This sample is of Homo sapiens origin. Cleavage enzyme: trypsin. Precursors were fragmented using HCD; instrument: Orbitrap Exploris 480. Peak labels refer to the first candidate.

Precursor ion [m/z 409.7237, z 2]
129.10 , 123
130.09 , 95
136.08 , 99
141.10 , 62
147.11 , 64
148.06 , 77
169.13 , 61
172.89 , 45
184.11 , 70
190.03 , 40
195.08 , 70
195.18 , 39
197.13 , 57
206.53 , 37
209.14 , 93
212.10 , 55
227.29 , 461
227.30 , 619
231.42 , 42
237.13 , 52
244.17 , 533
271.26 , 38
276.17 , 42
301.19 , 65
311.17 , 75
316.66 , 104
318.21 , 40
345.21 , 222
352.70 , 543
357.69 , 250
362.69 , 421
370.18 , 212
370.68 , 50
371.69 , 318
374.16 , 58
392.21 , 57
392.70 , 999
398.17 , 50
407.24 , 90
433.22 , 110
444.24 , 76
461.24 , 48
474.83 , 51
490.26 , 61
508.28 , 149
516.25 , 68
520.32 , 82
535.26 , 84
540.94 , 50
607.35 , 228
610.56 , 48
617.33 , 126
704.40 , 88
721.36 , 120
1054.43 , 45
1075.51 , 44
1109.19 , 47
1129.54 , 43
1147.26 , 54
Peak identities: 147.11 [y1], 244.17 [y2], 345.21 [y3], 508.28 [y4], 607.35 [y5], 704.40 [y6], 352.70 [y6^2], 212.10 [b2], 311.17 [b3], 129.10 [y1-18], 130.09 [y1-17], 490.26 [y4-18], 195.08 [b2-17], 184.11 [a2], 461.24 [internal PVYT], 136.08 [imm. Y]
Assignment: NPVYTPK 99%
Precursor error: -0.7 ppm | Bond coverage: 6 of 6 | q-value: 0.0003 | Protein match: Ectonucleotide pyrophosphatase/phosphodiesterase family member 1 (ENPP1, P22413) | Residues: 597-603 | Organism: Homo sapiens | Measured neutral mass: 817.433 Da | Order not shown by the fragments: none